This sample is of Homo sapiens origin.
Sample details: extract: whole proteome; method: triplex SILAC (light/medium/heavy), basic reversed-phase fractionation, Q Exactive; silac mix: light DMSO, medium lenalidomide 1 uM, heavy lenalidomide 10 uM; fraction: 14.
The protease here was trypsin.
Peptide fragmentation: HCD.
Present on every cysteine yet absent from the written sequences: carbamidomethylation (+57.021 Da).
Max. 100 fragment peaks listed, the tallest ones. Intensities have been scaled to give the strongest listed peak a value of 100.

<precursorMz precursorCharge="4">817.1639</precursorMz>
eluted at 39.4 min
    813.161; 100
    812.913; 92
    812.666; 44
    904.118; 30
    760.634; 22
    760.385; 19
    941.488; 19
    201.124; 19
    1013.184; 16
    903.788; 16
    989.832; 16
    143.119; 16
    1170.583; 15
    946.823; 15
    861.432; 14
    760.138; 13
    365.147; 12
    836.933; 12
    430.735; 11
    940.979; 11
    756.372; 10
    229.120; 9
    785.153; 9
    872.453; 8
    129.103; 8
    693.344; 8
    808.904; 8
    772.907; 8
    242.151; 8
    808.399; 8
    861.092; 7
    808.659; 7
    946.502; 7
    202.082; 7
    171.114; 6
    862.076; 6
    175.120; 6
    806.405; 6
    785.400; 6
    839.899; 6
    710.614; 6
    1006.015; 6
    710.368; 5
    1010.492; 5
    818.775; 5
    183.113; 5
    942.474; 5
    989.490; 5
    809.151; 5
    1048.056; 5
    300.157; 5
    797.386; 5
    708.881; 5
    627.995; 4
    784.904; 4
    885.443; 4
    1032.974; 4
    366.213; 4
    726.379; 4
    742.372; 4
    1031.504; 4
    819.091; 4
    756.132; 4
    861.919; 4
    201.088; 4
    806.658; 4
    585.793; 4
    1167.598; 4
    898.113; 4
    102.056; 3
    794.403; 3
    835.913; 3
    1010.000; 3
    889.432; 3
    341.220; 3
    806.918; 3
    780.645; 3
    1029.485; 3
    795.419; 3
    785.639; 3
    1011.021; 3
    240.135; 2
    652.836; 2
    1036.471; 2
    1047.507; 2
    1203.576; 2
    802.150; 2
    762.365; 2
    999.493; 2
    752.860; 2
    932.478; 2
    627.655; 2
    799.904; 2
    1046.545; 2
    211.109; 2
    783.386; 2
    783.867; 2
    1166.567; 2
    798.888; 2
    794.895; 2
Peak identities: y1 175.12; y6++ 366.21; y7++ 430.74; y8 989.49; y13++ 708.88; y14++ 772.91; y15++ 836.93; y16++ 872.45; y17++ 940.98; y17+++ 627.66; y21+++ 794.40; y23+++ 861.09; y24+++ 903.79; y26++++ 742.37; y27+++ 1013.18; y27++++ 760.14; y28++++ 784.90; b2 229.12; b3 300.16; b8 885.44; b12++ 693.34; b14++ 797.39; b22++ 1203.58; y17-NH3++ 932.48; b2-H2O 211.11; b13-H2O++ 752.86; a1 102.06; a2 201.12; prec-H2O++++ 812.67; prec-NH3++++ 812.91; y17+++ isotope 628.00; y27++++ isotope 760.39; y27++++ 2nd isotope 760.63; y28++++ isotope 785.15; y28++++ 2nd isotope 785.40; prec-NH3++++ isotope 813.16; y23+++ isotope 861.43; y24+++ isotope 904.12; y17++ isotope 941.49
Putative IDs:
* EVAEKQEATRQDHAQQLATAAEEREASLR 0.99
Calculated mass: 3264.6083 Da
Precursor error: +5.6 ppm
Explained intensity: 64%
Protein match: Nuclear mitotic apparatus protein 1 (NUMA1, Q14980)
Organism: Homo sapiens